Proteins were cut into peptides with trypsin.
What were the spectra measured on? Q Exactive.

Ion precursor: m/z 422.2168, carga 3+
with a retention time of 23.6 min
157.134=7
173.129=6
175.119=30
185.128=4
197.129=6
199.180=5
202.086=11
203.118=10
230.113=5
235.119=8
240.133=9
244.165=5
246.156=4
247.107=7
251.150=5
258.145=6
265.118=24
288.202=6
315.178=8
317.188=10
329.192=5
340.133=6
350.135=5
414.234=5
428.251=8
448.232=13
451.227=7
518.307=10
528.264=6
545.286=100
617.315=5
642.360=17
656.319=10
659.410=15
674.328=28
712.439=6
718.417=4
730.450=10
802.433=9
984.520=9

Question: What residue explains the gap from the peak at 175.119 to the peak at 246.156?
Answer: Difference 71.037, in line with alanine (A) (residue mass 71.037).

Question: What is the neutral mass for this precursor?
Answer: M = (m/z − 1.00728) × 3 = 1263.629 Da.

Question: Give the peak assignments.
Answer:
m/z 175.119: y1 +R
m/z 246.156: y2 +A
m/z 448.232: y4 +MA
m/z 545.286: y5 +P
m/z 674.328: y6 +E
m/z 350.135: b3 +YEG
m/z 528.264: y5-NH3
m/z 656.319: y6-H2O
m/z 265.118: a2
m/z 240.133: internal-KE-H2O
m/z 258.145: internal-KE
m/z 428.251: internal-EGLK

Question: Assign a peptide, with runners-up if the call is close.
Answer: YEGLKEPMAAR (confidence 99%)